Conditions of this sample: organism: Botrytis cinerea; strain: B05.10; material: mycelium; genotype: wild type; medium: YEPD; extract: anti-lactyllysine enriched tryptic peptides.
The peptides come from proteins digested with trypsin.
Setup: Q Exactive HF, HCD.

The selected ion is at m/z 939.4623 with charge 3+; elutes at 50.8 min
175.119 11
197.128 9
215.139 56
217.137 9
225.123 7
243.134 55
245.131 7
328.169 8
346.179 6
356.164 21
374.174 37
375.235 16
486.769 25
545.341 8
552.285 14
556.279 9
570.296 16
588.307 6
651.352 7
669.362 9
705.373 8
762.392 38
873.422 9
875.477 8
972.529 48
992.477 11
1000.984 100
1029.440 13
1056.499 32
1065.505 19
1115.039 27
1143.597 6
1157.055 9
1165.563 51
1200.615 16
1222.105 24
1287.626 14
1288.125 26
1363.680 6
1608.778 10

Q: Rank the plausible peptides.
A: EIMLTVEPGTHGSTYGGNPLGC(+57.02)AVSIR
Confidence: 99%
Runners-up: -

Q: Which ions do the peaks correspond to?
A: 175.119 -> y1, 215.139 -> a2, 217.137 -> int(IM-CO), 225.123 -> b2-H2O, 243.134 -> b2, 245.131 -> int(IM), 346.179 -> a3, 356.164 -> b3-H2O, 374.174 -> b3, 375.235 -> y3, 486.769 -> y9^2, 545.341 -> y5, 570.296 -> b5-H2O, 588.307 -> b5, 669.362 -> b6-H2O, 705.373 -> y6, 762.392 -> y7, 873.422 -> y17^2, 875.477 -> y8, 972.529 -> y9, 992.477 -> y20-NH3^2, 1000.984 -> y20^2, 1056.499 -> b21^2, 1065.505 -> y21^2, 1115.039 -> y22^2, 1143.597 -> y11, 1157.055 -> y23-NH3^2, 1165.563 -> y23^2, 1200.615 -> y12, 1222.105 -> y24^2, 1287.626 -> y25^2, 1288.125 -> y25^2+i, 1363.680 -> y13, 1608.778 -> y16

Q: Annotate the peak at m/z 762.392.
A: m/z 762.392 is assigned as y7, that is, the last 7 residues (GCAVSIR), charge 1+.

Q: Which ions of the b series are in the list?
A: b2, b3, b5 and b21.

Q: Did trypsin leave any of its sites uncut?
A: No missed sites.

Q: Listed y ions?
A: y1, y3, y5, y6, y7, y8, y9, y11, y12, y13, y16, y17, y20, y21, y22, y23, y24 and y25.